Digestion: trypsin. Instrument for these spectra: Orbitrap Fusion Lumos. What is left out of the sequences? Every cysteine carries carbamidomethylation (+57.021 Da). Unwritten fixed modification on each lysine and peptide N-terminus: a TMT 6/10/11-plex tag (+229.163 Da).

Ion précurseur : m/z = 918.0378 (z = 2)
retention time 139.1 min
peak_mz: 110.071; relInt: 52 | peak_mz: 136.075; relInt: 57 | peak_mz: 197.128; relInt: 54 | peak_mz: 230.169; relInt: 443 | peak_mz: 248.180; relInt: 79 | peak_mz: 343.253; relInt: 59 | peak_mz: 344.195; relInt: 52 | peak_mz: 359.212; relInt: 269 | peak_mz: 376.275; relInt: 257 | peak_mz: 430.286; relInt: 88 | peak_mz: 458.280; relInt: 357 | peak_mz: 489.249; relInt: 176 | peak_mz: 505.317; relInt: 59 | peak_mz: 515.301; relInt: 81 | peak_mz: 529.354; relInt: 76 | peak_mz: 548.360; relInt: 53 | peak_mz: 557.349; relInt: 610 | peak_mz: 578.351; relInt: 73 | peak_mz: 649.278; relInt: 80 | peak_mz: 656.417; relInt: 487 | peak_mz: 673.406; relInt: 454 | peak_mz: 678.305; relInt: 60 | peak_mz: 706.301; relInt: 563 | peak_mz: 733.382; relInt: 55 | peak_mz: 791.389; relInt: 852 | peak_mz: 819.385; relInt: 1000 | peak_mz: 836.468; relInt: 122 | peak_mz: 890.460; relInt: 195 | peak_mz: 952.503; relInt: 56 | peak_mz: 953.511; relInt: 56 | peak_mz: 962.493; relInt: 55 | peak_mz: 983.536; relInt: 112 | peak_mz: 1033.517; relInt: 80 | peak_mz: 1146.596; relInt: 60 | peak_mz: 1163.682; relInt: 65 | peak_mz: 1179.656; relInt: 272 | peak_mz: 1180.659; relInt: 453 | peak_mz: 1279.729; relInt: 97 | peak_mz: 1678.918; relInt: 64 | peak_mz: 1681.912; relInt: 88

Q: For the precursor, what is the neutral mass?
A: First m/z − 1.00728, then × 2: 1834.061 Da.

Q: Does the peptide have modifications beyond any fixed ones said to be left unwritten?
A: None to report.

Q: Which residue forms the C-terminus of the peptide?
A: K, lysine.

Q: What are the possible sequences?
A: EVVVPVFYPAEK, 0.99

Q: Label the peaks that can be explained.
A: 136.075: imm(Y), 230.169: intact tag, 344.195: int PVF, 359.212: b1, 376.275: y1, 430.286: a2, 458.280: b2, 505.317: y2, 529.354: a3, 557.349: b3, 656.417: b4, 673.406: y4, 836.468: y5, 983.536: y6, 1179.656: y8